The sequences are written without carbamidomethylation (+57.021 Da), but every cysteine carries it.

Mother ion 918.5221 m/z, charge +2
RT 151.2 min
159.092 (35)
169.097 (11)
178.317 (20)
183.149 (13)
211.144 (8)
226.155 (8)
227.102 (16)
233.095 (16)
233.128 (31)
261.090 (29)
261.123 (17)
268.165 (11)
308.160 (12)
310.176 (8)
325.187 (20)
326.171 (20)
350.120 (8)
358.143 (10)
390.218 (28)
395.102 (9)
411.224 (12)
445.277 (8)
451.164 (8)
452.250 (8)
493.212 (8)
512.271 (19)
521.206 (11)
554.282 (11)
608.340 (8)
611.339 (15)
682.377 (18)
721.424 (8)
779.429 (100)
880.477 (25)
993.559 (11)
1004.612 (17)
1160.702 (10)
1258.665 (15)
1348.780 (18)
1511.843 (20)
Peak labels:
y4+	445.277
y5+	608.340
y6+	721.424
y9+	1004.612
y11+	1160.702
y13+	1348.780
y14+	1511.843
b3+	325.187
b3-NH3+	308.160
Peptide matches:
1) NPIYSTGVGLLLYGLQK - 0.90
Formula: C86H138N20O24
Calculated monoisotopic mass: 1835.0193 Da
Intensity explained: 18%

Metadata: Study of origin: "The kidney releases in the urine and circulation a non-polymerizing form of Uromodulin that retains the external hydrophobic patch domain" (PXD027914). Sample details: organism: Homo sapiens; method: Orbitrap Fusion Lumos, trypsin digest, EThcD. Proteolysis: trypsin. The method of fragmentation was HCD.